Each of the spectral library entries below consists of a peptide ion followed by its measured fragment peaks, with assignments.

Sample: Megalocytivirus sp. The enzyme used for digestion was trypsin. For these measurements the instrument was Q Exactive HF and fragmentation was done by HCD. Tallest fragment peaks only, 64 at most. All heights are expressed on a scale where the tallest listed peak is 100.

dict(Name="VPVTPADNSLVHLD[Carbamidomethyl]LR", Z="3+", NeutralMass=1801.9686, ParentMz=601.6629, masses=[128.107,141.102,143.118,167.093,169.097,169.133,171.114,173.128,175.118,197.128,199.108,199.180,201.124,254.149,270.145,278.184,280.165,284.124,288.203,296.136,296.196,298.176,317.111,355.700,379.234,385.173,397.245,398.167,405.234,460.251,467.187,468.176,469.581,485.199,505.291,562.319,573.335,581.262,598.287,611.312,619.825,655.346,660.836,680.320,693.366,695.360,697.348,703.872,710.395,732.376,732.884,745.391,745.891,754.392,809.463,834.405,881.440,922.547,947.492,1009.581,1123.628,1238.643,1309.675,1406.721], heights=[5,11,4,4,11,100,8,8,14,99,8,4,13,5,4,5,9,19,9,3,8,40,4,17,4,6,10,11,4,20,4,5,6,6,4,9,40,5,4,4,14,17,4,4,5,16,6,72,78,4,5,4,5,33,48,5,4,16,4,15,17,12,9,13], annotation=["","int PA-CO","","","int PA","a2","int TP-CO","int VT-CO","y1","b2","int TP","","int VT","","int TPA","b3-H2O","int PVT-H2O","int PAD","y2","","b3","int PVT","int DNS","y5^2","b4-H2O","int TPAD","b4","int PADN","y6^2","y3","","","","int PADNS","y8^2","y9^2","y4","","","y10-NH3^2","y10^2","y11^2","","","y5-NH3","y12-NH3^2","","y12^2","y5","","","y13-H2O^2","y13-NH3^2","y13^2","y6","","b9","y7","","y8","y9","y10","y11","y12"])
Estimated confidence: 0.90

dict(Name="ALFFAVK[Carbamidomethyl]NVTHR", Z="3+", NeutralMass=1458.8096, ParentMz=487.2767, masses=[120.081,129.102,130.086,136.076,141.102,143.118,147.113,157.134,158.092,159.092,167.093,169.097,171.149,175.119,183.149,185.056,185.128,185.165,186.123,198.124,199.144,204.134,211.144,219.111,228.171,232.141,233.165,256.166,258.145,261.159,267.149,268.163,286.140,288.082,295.144,312.178,315.165,332.160,333.177,355.234,359.135,366.180,406.231,413.226,446.257,455.764,472.217,489.246,491.283,506.272,512.294,564.817,618.310,619.357,626.337,638.355,718.425,774.452,804.386,811.453,816.394,817.494,910.517,981.553], heights=[92,100,5,12,7,61,8,75,5,9,4,9,5,43,9,7,23,8,17,8,6,11,7,8,60,4,6,24,6,5,32,5,4,8,23,8,6,5,6,7,7,17,19,15,6,14,6,15,23,26,7,24,17,18,36,12,72,4,17,28,5,16,11,17], annotation=["imm(F)","","","","","","","a2","y1-NH3","","","","","y1","","","b2","","","","","","","","","","","","","","","","","","","y2","int NVT","","","","","int FFA","y6^2","y3","","y7^2","","","y8^2","","y4","y9^2","","","y5","y10^2","","","","y6","","","y7","y8"])
Estimated confidence: 0.90